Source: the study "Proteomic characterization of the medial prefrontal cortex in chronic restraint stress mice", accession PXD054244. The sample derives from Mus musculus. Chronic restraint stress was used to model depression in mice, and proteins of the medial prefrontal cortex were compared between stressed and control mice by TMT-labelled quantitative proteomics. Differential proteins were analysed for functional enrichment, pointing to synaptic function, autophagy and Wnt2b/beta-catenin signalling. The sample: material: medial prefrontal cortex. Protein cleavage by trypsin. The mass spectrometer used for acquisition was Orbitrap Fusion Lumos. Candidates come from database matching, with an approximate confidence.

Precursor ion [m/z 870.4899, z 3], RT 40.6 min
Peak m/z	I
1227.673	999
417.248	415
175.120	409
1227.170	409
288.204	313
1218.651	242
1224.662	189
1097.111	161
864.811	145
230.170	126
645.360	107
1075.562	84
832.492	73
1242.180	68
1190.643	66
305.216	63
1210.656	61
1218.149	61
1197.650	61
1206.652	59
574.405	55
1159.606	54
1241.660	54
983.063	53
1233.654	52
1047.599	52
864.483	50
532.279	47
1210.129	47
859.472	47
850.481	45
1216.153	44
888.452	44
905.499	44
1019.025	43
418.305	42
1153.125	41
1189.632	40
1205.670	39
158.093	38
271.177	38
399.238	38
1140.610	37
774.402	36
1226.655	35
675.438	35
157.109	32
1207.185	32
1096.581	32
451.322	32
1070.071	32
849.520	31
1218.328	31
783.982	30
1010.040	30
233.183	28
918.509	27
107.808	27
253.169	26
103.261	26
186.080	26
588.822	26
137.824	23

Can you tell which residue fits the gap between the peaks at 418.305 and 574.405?
Gap 156.100: arginine (R), residue mass 156.101.

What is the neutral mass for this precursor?
Take the m/z, subtract 1.00728, multiply what remains by 3, and you get 2608.448 Da.

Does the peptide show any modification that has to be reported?
Yes, the peptide carries a TMTpro tag on the N-terminus and a TMTpro tag on K9.

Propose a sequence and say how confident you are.
(+304.21)-LREENETLK(+304.21)NEIDELR (99%)

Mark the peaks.
157.109,y1-H2O
158.093,y1-NH3
175.120,y1
271.177,y2-NH3
288.204,y2
305.216,intact tag
399.238,y3-H2O
417.248,y3
418.305,b1
532.279,y4
574.405,b2
588.822,b7(2+)
645.360,y5
675.438,a3
774.402,y6
832.492,b4
864.483,precursor-H2O(3+)
864.811,precursor-NH3(3+)
888.452,y7
983.063,b11(2+)
1075.562,b6
1096.581,y15(2+)
1097.111,b13(2+)
1153.125,b14-NH3(2+)
1159.606,b7-NH3
1218.149,b15(2+)

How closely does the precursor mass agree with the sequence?
The mass error is +6.2 ppm, as the calculated m/z is 870.4845.

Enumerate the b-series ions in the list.
b1, b2, b4, b6, b7, b11, b13 and b15.